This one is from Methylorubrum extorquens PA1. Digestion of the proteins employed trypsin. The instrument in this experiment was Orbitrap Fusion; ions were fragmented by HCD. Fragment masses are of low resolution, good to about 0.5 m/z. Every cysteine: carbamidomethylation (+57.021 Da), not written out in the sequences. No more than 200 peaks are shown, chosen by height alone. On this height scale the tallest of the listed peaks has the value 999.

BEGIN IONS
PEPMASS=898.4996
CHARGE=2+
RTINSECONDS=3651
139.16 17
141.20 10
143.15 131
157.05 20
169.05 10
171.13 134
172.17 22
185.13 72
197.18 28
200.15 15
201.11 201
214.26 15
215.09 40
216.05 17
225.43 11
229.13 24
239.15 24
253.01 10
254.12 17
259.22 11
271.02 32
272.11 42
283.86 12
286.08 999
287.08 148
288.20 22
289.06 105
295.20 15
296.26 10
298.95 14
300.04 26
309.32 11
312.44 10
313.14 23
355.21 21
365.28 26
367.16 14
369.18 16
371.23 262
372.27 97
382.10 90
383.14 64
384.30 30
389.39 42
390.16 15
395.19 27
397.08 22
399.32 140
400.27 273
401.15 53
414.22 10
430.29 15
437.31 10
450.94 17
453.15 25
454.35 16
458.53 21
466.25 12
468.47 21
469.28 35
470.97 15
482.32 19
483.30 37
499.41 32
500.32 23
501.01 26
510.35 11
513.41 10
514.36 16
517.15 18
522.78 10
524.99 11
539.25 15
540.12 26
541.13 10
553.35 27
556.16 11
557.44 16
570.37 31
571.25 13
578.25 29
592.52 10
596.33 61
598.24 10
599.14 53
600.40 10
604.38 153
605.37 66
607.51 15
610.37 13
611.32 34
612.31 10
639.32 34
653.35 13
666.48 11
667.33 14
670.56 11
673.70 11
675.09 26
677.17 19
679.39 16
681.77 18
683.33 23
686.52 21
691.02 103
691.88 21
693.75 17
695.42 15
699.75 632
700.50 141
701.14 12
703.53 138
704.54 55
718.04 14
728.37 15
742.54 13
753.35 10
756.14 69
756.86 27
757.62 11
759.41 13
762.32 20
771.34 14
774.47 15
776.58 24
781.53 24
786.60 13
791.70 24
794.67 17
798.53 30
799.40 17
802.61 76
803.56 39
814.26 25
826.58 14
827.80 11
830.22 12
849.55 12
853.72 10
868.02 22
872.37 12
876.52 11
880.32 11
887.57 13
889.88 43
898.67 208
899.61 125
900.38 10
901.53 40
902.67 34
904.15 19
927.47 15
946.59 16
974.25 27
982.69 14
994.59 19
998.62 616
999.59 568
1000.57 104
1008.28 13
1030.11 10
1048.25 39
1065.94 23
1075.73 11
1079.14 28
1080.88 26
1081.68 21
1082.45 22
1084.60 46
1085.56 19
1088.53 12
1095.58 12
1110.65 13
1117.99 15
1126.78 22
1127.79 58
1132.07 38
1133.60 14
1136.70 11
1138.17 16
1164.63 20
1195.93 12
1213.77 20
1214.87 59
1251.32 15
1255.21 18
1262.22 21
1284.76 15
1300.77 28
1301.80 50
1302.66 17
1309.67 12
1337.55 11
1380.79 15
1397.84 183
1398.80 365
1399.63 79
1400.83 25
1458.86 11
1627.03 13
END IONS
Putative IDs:
1) AVDIPSSQPVVVSQTIR (confidence 99%)
Chemical formula: C78H134N22O26 | Share of listed intensity explained: 39% | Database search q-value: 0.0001 | Precursor neutral mass: 1794.985 Da
Matched peaks:
a2 143.15
b2 171.13
b3 286.08
a4 371.23
y3 389.39
b4 399.32
y4-H2O 499.41
y5 604.38
y5 iso1 605.37
y6-NH3 686.52
y13++ 699.75
y6 703.53
y6 iso1 704.54
b8 798.53
b8 iso1 799.40
y7 802.61
y7 iso1 803.56
y8 901.53
y9 998.62
y10 1126.78
y11 1213.77
y12 1300.77
y13 1397.84